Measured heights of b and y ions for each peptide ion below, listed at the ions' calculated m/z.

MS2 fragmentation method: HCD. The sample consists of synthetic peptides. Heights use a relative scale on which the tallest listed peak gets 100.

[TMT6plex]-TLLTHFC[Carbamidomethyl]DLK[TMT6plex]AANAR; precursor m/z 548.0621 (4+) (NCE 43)
175.119/33 <y1>
246.156/7 <y2>
331.218/46 <b1>
360.199/5 <y3>
398.250/21 <b5^2>
430.269/9 <y6^2>
431.236/11 <y4>
444.302/100 <b2>
471.784/3 <b6^2>
486.811/54 <y7^2>
502.273/20 <y5>
511.272/7 <y11^3>
544.325/21 <y8^2>
551.799/3 <b7^2>
557.386/94 <b3>
563.325/7 <b10^3>
587.004/3 <b11^3>
609.313/12 <b8^2>
624.340/61 <y9^2>
658.434/80 <b4>
665.855/1 <b9^2>
672.376/1 <b14^3>
697.874/57 <y10^2>
766.404/9 <y11^2>
795.493/4 <b5>
816.928/3 <y12^2>
859.531/2 <y6>
873.470/1 <y13^2>
972.615/2 <y7>
1087.642/1 <y8>
1247.673/1 <y9>
1394.741/1 <y10>

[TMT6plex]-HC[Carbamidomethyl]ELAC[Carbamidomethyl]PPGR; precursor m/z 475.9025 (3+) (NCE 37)
165.100/2 <y3^2>
175.119/16 <y1>
184.118/4 <b1^2>
213.627/14 <y4^2>
232.140/5 <y2>
264.134/30 <b2^2>
293.642/2 <y5^2>
328.655/93 <b3^2>
329.160/24 <y6^2>
329.193/32 <y3>
367.229/47 <b1>
385.197/29 <b4^2>
385.703/10 <y7^2>
420.715/4 <b5^2>
426.246/100 <y4>
527.260/21 <b2>
586.277/42 <y5>
656.302/66 <b3>
657.314/62 <y6>
769.386/23 <b4>
770.398/20 <y7>
840.424/19 <b5>
899.440/2 <y8>

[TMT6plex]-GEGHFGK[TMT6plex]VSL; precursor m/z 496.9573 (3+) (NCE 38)
110.071/73 <immonium H>
132.102/3 <y1>
219.134/8 <y2>
287.192/3 <b1>
305.661/77 <b4^2>
379.195/11 <b5^2>
407.706/26 <b6^2>
416.234/23 <b2>
440.279/2 <y6^2>
473.256/100 <b3>
537.319/1 <y8^2>
586.335/6 <b7^2>
610.315/43 <b4>
675.460/5 <y4>
732.482/30 <y5>
757.383/1 <b5>
814.405/1 <b6>
879.550/17 <y6>

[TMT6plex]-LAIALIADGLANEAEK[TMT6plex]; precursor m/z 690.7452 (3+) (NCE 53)
343.254/21 <b1>
376.276/20 <y1>
414.291/47 <b2>
505.318/10 <y2>
527.375/50 <b3>
576.355/13 <y3>
598.413/100 <b4>
705.398/2 <y4>
711.497/50 <b5>
819.441/1 <y5>
824.581/6 <b6>
895.618/1 <b7>
1010.645/1 <b8>

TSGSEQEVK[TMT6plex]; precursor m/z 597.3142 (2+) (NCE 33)
189.087/8 <b2>
246.108/5 <b3>
376.276/100 <y1>
475.344/73 <y2>
604.387/75 <y3>
732.445/53 <y4>
861.488/26 <y5>
1005.541/9 <y7>

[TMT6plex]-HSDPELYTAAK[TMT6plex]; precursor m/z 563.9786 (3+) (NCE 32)
259.679/1 <y3^2>
285.148/12 <b3^2>
310.202/2 <y4^2>
333.674/9 <b4^2>
367.229/6 <b1>
376.276/42 <y1>
398.195/97 <b5^2>
447.313/100 <y2>
454.261/6 <b2>
454.737/67 <b6^2>
518.350/84 <y3>
536.269/8 <b7^2>
569.288/77 <b3>
586.793/5 <b8^2>
619.398/77 <y4>
622.311/1 <b9^2>
666.341/3 <b4>
782.461/32 <y5>
795.383/69 <b5>
895.545/5 <y6>
908.468/54 <b6>
1071.531/9 <b7>

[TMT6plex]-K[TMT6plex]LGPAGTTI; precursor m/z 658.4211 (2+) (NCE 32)
132.102/3 <y1>
233.150/21 <y2>
334.197/2 <y3>
427.797/6 <b4^2>
463.315/45 <b5^2>
491.826/39 <b6^2>
542.350/100 <b7^2>
559.309/9 <y6>
587.428/20 <b1>
592.874/94 <b8^2>
616.330/6 <y7>
700.512/8 <b2>
729.414/3 <y8>
757.534/8 <b3>
925.624/4 <b5>
982.645/4 <b6>
1083.693/4 <b7>

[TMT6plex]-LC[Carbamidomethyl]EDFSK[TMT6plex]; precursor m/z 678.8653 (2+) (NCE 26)
343.254/61 <b1>
376.276/16 <y1>
463.308/19 <y2>
503.285/17 <b2>
610.376/100 <y3>
632.328/20 <b3>
725.403/24 <y4>
747.354/82 <b4>
854.446/11 <y5>
894.423/6 <b5>
981.455/7 <b6>
1014.476/36 <y6>

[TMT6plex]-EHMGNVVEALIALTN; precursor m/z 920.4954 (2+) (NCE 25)
133.061/1 <y1>
234.108/7 <y2>
347.193/3 <y3>
418.230/3 <y4>
498.760/4 <b7^2>
531.314/3 <y5>
563.282/9 <b8^2>
598.800/81 <b9^2>
644.398/1 <y6>
655.342/100 <b10^2>
711.884/75 <b11^2>
747.403/96 <b12^2>
803.945/11 <b13^2>
854.469/17 <b14^2>
897.445/3 <b6>
996.513/5 <b7>
1125.556/4 <b8>
1196.593/4 <b9>
1309.677/9 <b10>
1422.761/9 <b11>
1493.798/5 <b12>
1606.882/1 <b13>

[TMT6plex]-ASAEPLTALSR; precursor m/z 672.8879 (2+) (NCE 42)
175.119/87 <y1>
262.151/18 <y2>
301.207/44 <b1>
375.235/8 <y3>
388.239/35 <b2>
446.272/10 <y4>
459.276/34 <b3>
547.320/5 <y5>
588.319/100 <b4>
660.404/1 <y6>
685.372/9 <b5>
757.457/32 <y7>
798.456/9 <b6>
886.499/2 <y8>
899.504/5 <b7>
957.536/3 <y9>
970.541/4 <b8>
1044.568/6 <y10>

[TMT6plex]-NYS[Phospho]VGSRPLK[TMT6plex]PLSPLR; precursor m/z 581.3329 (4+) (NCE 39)
175.119/100 <y1>
288.203/2 <y2>
341.716/4 <y6^2>
344.213/17 <b1>
385.256/7 <y3>
417.278/2 <y9^3>
469.312/2 <y10^3>
472.288/9 <y4>
498.322/2 <y11^3>
507.276/9 <b2>
517.330/8 <y12^3>
520.345/15 <y7^2>
550.352/26 <y13^3>
576.887/7 <y8^2>
585.372/18 <y5>
625.413/77 <y9^2>
682.425/25 <y6>
746.980/2 <y11^2>
775.491/4 <y12^2>